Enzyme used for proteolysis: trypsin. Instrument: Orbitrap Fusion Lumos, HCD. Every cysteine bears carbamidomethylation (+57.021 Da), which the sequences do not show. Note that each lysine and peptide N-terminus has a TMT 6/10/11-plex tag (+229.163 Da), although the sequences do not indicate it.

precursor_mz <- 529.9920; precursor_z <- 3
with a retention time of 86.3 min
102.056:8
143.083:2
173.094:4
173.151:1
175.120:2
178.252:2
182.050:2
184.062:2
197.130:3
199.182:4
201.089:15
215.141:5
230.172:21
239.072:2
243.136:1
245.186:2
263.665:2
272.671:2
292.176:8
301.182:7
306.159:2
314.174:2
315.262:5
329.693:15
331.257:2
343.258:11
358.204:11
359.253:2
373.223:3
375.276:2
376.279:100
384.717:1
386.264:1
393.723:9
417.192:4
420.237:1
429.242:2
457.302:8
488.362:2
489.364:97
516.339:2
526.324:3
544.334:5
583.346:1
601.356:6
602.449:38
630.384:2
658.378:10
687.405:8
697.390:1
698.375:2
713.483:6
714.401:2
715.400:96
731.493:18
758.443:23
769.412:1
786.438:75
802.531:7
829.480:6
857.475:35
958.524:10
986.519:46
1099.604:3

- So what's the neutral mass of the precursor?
  The m/z less the proton mass (1.00728), all multiplied by 3, is 1586.954 Da.

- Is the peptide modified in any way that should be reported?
  No, there is none to report.

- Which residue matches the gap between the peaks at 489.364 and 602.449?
  A residue mass of 113.084, that of leucine or isoleucine (L/I), matches the observed gap of 113.085.

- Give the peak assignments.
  {"376.279": "y(1)", "489.364": "y(2)", "245.186": "y(2) 2+", "602.449": "y(3)", "731.493": "y(4)", "802.531": "y(5)", "343.258": "b(1)", "457.302": "b(2)", "544.334": "b(3)", "601.356": "b(4)", "658.378": "b(5)", "715.400": "b(6)", "786.438": "b(7)", "857.475": "b(8)", "986.519": "b(9)", "1099.604": "b(10)", "359.253": "y(1)-NH3", "713.483": "y(4)-H2O", "526.324": "b(3)-H2O", "583.346": "b(4)-H2O", "697.390": "b(6)-H2O", "698.375": "b(6)-NH3", "769.412": "b(7)-NH3", "315.262": "a(1)", "516.339": "a(3)", "630.384": "a(5)", "687.405": "a(6)", "758.443": "a(7)", "829.480": "a(8)", "958.524": "a(9)", "143.083": "int. AA", "173.094": "int. AE-CO", "201.089": "int. AE", "215.141": "int. EL-CO", "243.136": "int. EL", "314.174": "int. AEL", "102.056": "E immonium", "230.172": "tag ion"}

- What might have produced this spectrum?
  1) INSGGGAAELLK (prob. 0.99)